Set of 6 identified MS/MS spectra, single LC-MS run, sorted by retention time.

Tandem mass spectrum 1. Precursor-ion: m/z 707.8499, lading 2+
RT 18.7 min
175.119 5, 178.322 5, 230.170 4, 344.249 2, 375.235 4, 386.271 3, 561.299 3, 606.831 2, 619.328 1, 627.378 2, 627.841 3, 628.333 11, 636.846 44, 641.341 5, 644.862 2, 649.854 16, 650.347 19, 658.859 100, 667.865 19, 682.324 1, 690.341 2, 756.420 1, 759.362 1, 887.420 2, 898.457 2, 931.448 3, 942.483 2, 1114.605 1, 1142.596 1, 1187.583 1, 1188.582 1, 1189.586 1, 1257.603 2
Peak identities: 175.119 [y1 +R]; 375.235 [y3 +SL]; 561.299 [y5 +GE]; 690.341 [y6 +E]; 386.271 [b1 +[+229.1629]-R]; 759.362 [y7-H3PO4]; 931.448 [y9-H3PO4]; 627.378 [b4-H3PO4]; 756.420 [b5-H3PO4]; 942.483 [b7-H3PO4]; 1142.596 [b9-H3PO4]; 658.859 [precursor-H3PO4²⁺]; 230.170 [cleaved tag]
Proposed peptide: [+229.1629]-RATS[+79.9663]EGESLR (very likely); or [+229.1629]-RAT[+79.9663]SEGESLR (long shot)
Calculated mass: 1413.6816 Da
Error: +2.6 ppm
Bond coverage: 5 of 9
Protein's organism: Mus musculus

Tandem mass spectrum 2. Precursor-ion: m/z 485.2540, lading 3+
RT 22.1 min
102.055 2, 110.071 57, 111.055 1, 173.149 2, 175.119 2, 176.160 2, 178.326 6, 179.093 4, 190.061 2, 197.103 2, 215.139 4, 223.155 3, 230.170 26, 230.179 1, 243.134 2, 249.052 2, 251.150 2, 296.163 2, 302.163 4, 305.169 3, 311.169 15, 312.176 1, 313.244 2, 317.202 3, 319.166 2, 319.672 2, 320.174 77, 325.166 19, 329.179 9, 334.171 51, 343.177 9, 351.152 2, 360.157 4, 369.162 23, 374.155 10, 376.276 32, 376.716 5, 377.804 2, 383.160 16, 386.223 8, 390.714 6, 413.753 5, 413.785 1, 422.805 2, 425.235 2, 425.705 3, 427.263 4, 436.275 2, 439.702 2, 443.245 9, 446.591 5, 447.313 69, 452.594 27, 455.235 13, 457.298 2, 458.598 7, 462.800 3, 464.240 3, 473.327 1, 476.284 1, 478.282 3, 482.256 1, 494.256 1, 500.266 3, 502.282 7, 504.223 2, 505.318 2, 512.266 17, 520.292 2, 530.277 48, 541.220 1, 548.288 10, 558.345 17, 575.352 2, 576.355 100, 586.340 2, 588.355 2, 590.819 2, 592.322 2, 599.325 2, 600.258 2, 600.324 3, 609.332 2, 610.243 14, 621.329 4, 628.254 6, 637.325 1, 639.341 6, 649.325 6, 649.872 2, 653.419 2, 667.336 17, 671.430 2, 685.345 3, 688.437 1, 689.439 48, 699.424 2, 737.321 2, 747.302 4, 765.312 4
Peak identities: 376.276 [y1 +K[+229.1629]]; 447.313 [y2 +A]; 576.355 [y3 +E]; 689.439 [y4 +L]; 413.753 [y5²⁺ +H]; 317.202 [b1 +[+229.1629]-S]; 541.220 [b3 +S[+79.9663]G]; 628.254 [b4 +S]; 765.312 [b5 +H]; 383.160 [b5²⁺]; 439.702 [b6²⁺ +L]; 504.223 [b7²⁺ +E]; 558.345 [y3-H2O]; 671.430 [y4-H2O]; 520.292 [y8-H3PO4²⁺]; 386.223 [b2-H3PO4]; 443.245 [b3-H3PO4]; 530.277 [b4-H3PO4]; 610.243 [b4-H2O]; 667.336 [b5-H3PO4]; 747.302 [b5-H2O]; 334.171 [b5-H3PO4²⁺]; 374.155 [b5-H2O²⁺]; 390.714 [b6-H3PO4²⁺]; 455.235 [b7-H3PO4²⁺]; 600.258 [a4]; 737.321 [a5]; 452.594 [precursor-H3PO4³⁺]; 215.139 [int(LE-CO)]; 223.155 [int(HL-CO)]; 243.134 [int(LE)]; 251.150 [int(HL)]; 102.055 [imm E]; 110.071 [imm H]; 230.170 [cleaved tag]
Proposed peptide: [+229.1629]-SS[+79.9663]GSHLEAK[+229.1629] (near certain)
Calculated mass: 1452.7380 Da
Error: +1.5 ppm
Bond coverage: 7 of 8
Protein's organism: Mus musculus

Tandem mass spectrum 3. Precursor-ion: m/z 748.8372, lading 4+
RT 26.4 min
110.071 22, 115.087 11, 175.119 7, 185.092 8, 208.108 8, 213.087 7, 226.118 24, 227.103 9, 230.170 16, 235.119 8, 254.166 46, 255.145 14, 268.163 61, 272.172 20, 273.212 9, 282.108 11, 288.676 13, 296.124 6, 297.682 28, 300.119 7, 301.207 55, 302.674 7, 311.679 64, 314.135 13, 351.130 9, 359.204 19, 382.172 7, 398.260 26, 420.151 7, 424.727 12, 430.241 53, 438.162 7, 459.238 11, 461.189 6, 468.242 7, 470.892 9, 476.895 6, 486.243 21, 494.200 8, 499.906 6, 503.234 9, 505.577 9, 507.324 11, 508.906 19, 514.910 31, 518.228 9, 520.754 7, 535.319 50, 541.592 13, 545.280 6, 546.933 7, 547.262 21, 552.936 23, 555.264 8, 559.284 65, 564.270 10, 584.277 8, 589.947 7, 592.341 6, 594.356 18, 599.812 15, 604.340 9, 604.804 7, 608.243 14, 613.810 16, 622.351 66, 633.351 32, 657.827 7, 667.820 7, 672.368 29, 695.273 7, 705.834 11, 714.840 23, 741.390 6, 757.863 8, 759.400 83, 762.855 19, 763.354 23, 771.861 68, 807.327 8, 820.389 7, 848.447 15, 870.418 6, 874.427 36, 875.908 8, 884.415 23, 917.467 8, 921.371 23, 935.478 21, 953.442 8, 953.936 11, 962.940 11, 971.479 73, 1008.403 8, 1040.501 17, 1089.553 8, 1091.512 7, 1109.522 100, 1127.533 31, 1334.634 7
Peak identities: 175.119 [y1 +R]; 272.172 [y2 +P]; 359.204 [y3 +S]; 430.241 [y4 +A]; 559.284 [y5 +E]; 672.368 [y6 +L]; 759.400 [y7 +S]; 874.427 [y8 +D]; 971.479 [y9 +P]; 486.243 [y9²⁺]; 301.207 [b1 +[+229.1629]-A]; 398.260 [b2 +P]; 535.319 [b3 +H]; 268.163 [b3²⁺]; 622.351 [b4 +S]; 311.679 [b4²⁺]; 848.447 [b6 +PE]; 424.727 [b6²⁺]; 935.478 [b7 +S]; 468.242 [b7²⁺]; 1089.553 [b9 +PG]; 545.280 [b9²⁺]; 613.810 [b10²⁺ +H]; 714.840 [b12²⁺ +SD]; 476.895 [b12³⁺]; 771.861 [b13²⁺ +N]; 514.910 [b13³⁺]; 820.389 [b14²⁺ +P]; 547.262 [b14³⁺]; 884.415 [b15²⁺ +Q]; 589.947 [b15³⁺]; 255.145 [y2-NH3]; 741.390 [y7-H2O]; 1040.501 [y10-H3PO4]; 520.754 [y10-H3PO4²⁺]; 1127.533 [y11-H3PO4]; 564.270 [y11-H3PO4²⁺]; 604.340 [b4-H2O]; 302.674 [b4-H2O²⁺]; 917.467 [b7-H2O]; 459.238 [b7-H2O²⁺]; 604.804 [b10-H2O²⁺]; 705.834 [b12-H2O²⁺]; 762.855 [b13-H2O²⁺]; 763.354 [b13-NH3²⁺]; 875.908 [b15-NH3²⁺]; 273.212 [a1]; 507.324 [a3]; 594.356 [a4]; 185.092 [int(SP)]; 213.087 [int(PD)]; 226.118 [int(PQ)]; 227.103 [int(PE)]; 235.119 [int(PH)]; 282.108 [int(PDS-H2O)]; 296.124 [int(SPE-H2O)]; 300.119 [int(PDS)]; 314.135 [int(SPE)]; 494.200 [int(PGHSD)]; 608.243 [int(PGHSDN)]; 110.071 [imm H]; 230.170 [cleaved tag]
Proposed peptide: [+229.1629]-APHSPESPGHSDNPQSS[+79.9663]PDSLEASPR (near certain)
Calculated mass: 2991.3199 Da
Error: -0.1 ppm
Bond coverage: 21 of 25
Protein's organism: Mus musculus

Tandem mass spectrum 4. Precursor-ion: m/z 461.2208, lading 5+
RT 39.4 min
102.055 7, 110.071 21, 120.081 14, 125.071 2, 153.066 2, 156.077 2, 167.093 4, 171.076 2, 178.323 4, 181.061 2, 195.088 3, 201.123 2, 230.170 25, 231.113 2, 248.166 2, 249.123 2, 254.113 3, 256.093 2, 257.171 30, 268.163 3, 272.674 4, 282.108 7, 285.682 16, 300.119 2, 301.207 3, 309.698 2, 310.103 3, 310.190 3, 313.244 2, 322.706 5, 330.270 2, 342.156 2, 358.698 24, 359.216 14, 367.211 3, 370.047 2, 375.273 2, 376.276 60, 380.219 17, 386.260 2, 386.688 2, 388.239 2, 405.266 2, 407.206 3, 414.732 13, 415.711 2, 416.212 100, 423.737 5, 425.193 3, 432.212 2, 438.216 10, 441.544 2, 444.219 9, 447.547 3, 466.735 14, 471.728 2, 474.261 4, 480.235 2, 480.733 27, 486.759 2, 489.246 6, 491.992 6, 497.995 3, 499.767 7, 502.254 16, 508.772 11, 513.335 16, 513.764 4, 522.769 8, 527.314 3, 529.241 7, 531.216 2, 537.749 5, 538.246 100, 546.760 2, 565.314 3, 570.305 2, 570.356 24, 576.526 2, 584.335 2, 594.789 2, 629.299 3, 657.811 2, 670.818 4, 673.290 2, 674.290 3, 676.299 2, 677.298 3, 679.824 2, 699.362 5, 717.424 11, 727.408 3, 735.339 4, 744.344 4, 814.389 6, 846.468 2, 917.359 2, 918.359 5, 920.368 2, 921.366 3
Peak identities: 376.276 [y1 +K[+229.1629]]; 513.335 [y2 +H]; 257.171 [y2²⁺]; 570.356 [y3 +G]; 285.682 [y3²⁺]; 717.424 [y4 +F]; 359.216 [y4²⁺]; 846.468 [y5 +E]; 423.737 [y5²⁺]; 474.261 [y6²⁺ +T]; 301.207 [b1 +[+229.1629]-A]; 388.239 [b2 +S]; 272.674 [b3²⁺ +R]; 358.698 [b5²⁺ +GD]; 416.212 [b6²⁺ +D]; 480.733 [b7²⁺ +E]; 538.246 [b8²⁺ +D]; 594.789 [b9²⁺ +I]; 414.732 [y5-H2O²⁺]; 508.772 [y7-H3PO4²⁺]; 565.314 [y8-H3PO4²⁺]; 527.314 [b3-NH3]; 584.335 [b4-NH3]; 699.362 [b5-NH3]; 814.389 [b6-NH3]; 407.206 [b6-H2O²⁺]; 471.728 [b7-H2O²⁺]; 529.241 [b8-H2O²⁺]; 629.299 [b10-H3PO4²⁺]; 679.824 [b11-H3PO4²⁺]; 744.344 [b12-H3PO4²⁺]; 167.093 [int(GH-CO)]; 195.088 [int(GH)]; 342.156 [int(FGH)]; 102.055 [imm E]; 110.071 [imm H]; 120.081 [imm F]; 230.170 [cleaved tag]
Proposed peptide: [+229.1629]-ASRGDDEDIS[+79.9663]TEFGHK[+229.1629] (very likely)
Calculated mass: 2301.0680 Da
Error: -0.2 ppm
Bond coverage: 14 of 15
Protein's organism: Mus musculus

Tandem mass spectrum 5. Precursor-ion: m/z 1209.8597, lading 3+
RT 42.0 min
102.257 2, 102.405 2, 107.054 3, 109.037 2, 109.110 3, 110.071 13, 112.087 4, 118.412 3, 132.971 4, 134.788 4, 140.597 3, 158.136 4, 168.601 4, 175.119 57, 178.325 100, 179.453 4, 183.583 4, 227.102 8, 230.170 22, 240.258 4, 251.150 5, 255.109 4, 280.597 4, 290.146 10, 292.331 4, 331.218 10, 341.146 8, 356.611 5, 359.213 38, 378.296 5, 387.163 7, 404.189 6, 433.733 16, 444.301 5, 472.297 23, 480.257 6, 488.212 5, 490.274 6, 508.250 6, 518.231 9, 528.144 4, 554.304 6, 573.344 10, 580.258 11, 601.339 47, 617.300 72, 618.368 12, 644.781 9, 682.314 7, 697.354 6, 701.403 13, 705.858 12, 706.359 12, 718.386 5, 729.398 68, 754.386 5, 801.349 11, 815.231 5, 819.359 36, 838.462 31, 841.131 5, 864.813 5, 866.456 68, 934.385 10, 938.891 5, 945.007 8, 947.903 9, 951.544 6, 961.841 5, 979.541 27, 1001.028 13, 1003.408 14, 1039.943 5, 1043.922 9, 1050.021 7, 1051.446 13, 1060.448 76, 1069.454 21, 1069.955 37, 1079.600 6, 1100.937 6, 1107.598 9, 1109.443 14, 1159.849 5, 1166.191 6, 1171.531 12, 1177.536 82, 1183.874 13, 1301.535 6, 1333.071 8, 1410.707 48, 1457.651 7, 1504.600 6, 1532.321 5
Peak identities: 175.119 [y1 +R]; 290.146 [y2 +D]; 404.189 [y3 +N]; 518.231 [y4 +N]; 617.300 [y5 +V]; 819.359 [y7 +SD]; 934.385 [y8 +D]; 1109.443 [y18²⁺]; 359.213 [b1 +[+229.1629]-E]; 472.297 [b2 +L]; 601.339 [b3 +E]; 729.398 [b4 +Q]; 866.456 [b5 +H]; 433.733 [b5²⁺]; 979.541 [b6 +I]; 490.274 [b6²⁺]; 1107.598 [b7 +Q]; 554.304 [b7²⁺]; 1410.707 [b10 +TSD]; 705.858 [b10²⁺]; 754.386 [b11²⁺ +P]; 387.163 [y3-NH3]; 801.349 [y7-H2O]; 1003.408 [y9-H3PO4]; 580.258 [y10-H3PO4²⁺]; 644.781 [y11-H3PO4²⁺]; 1060.448 [y18-H3PO4²⁺]; 1177.536 [b18-NH3²⁺]; 331.218 [a1]; 444.301 [a2]; 573.344 [a3]; 701.403 [a4]; 838.462 [a5]; 951.544 [a6]; 1079.600 [a7]; 227.102 [int(PE)]; 251.150 [int(HI)]; 341.146 [int(PEN)]; 480.257 [int(HIQT)]; 488.212 [int(PENF)]; 508.250 [int(LEQH)]; 110.071 [imm H]; 112.087 [imm R-NH3]; 230.170 [cleaved tag]; 706.359 [b10²⁺ isotope]
Proposed peptide: [+229.1629]-ELEQHIQTSDPENFQSEERS[+79.9663]DSDVNNDR (near certain)
Calculated mass: 3626.5597 Da
Error: -0.7 ppm
Bond coverage: 16 of 27
Protein's organism: Mus musculus

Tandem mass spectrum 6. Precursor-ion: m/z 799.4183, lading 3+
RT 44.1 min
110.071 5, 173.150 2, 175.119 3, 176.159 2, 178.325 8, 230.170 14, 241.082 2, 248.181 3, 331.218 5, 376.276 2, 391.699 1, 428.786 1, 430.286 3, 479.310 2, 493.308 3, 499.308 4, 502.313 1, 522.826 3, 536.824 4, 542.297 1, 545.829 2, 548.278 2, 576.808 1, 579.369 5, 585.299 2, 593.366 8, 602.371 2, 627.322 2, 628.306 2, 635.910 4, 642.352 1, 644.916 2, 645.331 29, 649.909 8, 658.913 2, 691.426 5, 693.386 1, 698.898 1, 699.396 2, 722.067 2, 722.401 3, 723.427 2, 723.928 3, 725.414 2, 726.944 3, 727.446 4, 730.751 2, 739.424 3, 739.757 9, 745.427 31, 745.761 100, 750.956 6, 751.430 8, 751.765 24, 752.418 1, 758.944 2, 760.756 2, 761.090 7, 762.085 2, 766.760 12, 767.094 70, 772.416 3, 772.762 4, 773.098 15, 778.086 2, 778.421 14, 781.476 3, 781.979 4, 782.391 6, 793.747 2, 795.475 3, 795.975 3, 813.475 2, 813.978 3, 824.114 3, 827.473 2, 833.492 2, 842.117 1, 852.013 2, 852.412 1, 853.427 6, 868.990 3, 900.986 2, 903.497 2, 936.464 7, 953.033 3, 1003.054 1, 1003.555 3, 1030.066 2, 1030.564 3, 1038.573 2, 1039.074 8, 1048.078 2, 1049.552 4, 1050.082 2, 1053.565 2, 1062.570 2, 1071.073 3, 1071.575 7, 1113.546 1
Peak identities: 175.119 [y1 +R]; 548.278 [y5]; 645.331 [y6 +P]; 782.391 [y7 +H]; 391.699 [y7²⁺]; 853.427 [y8 +A]; 1113.546 [y10 +LM[+15.9949]]; 331.218 [b1 +[+229.1629]-T]; 430.286 [b2 +V]; 542.297 [b5²⁺ +S[+79.9663]K[+229.1629]E]; 642.352 [b7²⁺ +SL]; 698.898 [b8²⁺ +L]; 772.416 [b9²⁺ +M[+15.9949]]; 627.322 [y6-H2O]; 628.306 [y6-NH3]; 936.464 [y9-CH4SO]; 1049.552 [y10-CH4SO]; 499.308 [b3-H3PO4]; 428.786 [b4-H3PO4²⁺]; 493.308 [b5-H3PO4²⁺]; 536.824 [b6-H3PO4²⁺]; 576.808 [b6-H2O²⁺]; 593.366 [b7-H3PO4²⁺]; 649.909 [b8-H3PO4²⁺]; 723.427 [b9-H3PO4²⁺]; 758.944 [b10-H3PO4²⁺]; 827.473 [b11-H3PO4²⁺]; 1062.570 [b16-H3PO4²⁺]; 766.760 [precursor-H3PO4³⁺]; 778.086 [precursor-CH4SO³⁺]; 793.747 [precursor-NH3³⁺]; 110.071 [imm H]; 230.170 [cleaved tag]; 699.396 [b8²⁺ isotope]
Proposed peptide: [+229.1629]-TVS[+79.9663]K[+229.1629]ESLLM[+15.9949]AHPSTQGR (near certain)
Calculated mass: 2395.2336 Da
Error: -0.2 ppm
Bond coverage: 10 of 16
Protein's organism: Mus musculus

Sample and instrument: Taxonomy: Mus musculus. Sample conditions: strain: C57BL/6J; material: quadriceps muscle; extract: TiO2 phosphopeptide enrichment (acetyl-lysine flow-through); sex: male; mixed groups: young, aged, aged + Corylin, pooled reference. Proteolysis was carried out with trypsin. Which instrument? Orbitrap Fusion Lumos.